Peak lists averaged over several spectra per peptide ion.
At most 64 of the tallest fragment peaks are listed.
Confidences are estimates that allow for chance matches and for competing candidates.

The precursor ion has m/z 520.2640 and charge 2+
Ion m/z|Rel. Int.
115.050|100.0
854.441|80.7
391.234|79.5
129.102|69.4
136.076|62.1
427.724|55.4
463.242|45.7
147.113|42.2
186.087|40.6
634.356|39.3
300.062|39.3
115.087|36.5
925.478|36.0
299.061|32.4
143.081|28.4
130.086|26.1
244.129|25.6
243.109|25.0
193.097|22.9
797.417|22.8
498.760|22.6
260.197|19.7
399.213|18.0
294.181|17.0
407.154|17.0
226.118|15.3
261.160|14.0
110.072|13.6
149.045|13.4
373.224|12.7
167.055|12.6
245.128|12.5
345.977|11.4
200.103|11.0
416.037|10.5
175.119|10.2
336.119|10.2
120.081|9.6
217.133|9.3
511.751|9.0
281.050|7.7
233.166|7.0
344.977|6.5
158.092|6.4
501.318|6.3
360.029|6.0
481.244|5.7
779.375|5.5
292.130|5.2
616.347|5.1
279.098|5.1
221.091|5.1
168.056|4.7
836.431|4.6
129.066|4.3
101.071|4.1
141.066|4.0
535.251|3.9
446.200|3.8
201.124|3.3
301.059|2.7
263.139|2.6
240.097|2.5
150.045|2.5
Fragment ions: 147.113 [y1 +K] | 294.181 [y2 +F] | 391.234 [y3 +P] | 634.356 [y5 +DK] | 797.417 [y6 +Y] | 399.213 [y6++] | 854.441 [y7 +G] | 427.724 [y7++] | 925.478 [y8 +A] | 463.242 [y8++] | 115.050 [b1 +[+43.0058]-A] | 186.087 [b2 +A] | 243.109 [b3 +G] | 129.102 [y1-H2O] | 130.086 [y1-NH3] | 373.224 [y3-H2O] | 501.318 [y4-H2O] | 616.347 [y5-H2O] | 836.431 [y7-H2O] | 158.092 [a2] | 511.751 [precursor-NH3++] | 101.071 [int AG-CO] | 129.066 [int AG] | 193.097 [int GY-CO] | 217.133 [int PF-CO] | 221.091 [int GY] | 244.129 [int DK] | 245.128 [int PF] | 279.098 [int YD] | 292.130 [int AGY] | 336.119 [int GYD] | 407.154 [int AGYD] | 120.081 [immonium F] | 136.076 [immonium Y]
Candidate peptides:
  [+43.0058]-AAGYDKPFK: 0.99
Molecular formula: C48H70N12O14
Share of listed intensity explained: 72%
From protein: ADP-L-glycero-D-manno-heptose-6-epimerase (hldD, P67910)
Organism: Escherichia coli

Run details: The material is from Escherichia coli. The fragmentation method was HCD.